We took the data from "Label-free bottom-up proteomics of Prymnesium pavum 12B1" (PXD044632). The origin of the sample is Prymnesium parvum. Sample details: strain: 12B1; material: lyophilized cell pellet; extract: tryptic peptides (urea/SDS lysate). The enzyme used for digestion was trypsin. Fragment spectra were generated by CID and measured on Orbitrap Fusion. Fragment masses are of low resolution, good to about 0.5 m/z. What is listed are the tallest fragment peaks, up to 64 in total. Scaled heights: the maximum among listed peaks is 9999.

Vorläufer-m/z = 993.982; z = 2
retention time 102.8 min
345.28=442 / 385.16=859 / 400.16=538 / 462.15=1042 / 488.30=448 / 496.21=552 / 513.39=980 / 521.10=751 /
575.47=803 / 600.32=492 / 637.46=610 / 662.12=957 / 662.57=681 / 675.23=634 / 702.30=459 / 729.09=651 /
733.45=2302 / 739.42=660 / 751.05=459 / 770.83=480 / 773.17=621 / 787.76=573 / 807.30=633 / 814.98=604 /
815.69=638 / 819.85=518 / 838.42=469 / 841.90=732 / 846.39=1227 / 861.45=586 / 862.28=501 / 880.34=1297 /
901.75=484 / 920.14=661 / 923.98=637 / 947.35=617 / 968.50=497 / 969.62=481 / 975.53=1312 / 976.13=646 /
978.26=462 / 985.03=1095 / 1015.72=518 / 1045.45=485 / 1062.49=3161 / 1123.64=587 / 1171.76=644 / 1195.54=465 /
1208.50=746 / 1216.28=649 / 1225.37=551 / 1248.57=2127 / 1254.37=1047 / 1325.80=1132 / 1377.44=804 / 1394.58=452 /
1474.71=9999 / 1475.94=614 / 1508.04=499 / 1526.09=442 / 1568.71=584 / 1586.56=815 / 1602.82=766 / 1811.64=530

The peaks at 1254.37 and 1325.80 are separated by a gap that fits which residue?
Difference 71.43, in line with alanine (A) (residue mass 71.04).

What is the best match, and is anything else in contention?
IGVDQPEWSELASIDEAK
Match probability: 99%

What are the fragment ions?
  1474.71 y13
  1062.49 y10
  733.45 y7
  1248.57 y11
  975.53 y9
  846.39 y8
  1325.80 b12
  985.03 precursor-H2O++
  1254.37 b11
  462.15 y4
  513.39 b5
  662.12 y6
  385.16 b4
  1377.44 y12
  575.47 y5
  1602.82 y14
  739.42 b7
  1123.64 b10-H2O
  496.21 b5-NH3
  1045.45 y10-NH3
  1394.58 b13-H2O
  488.30 y9++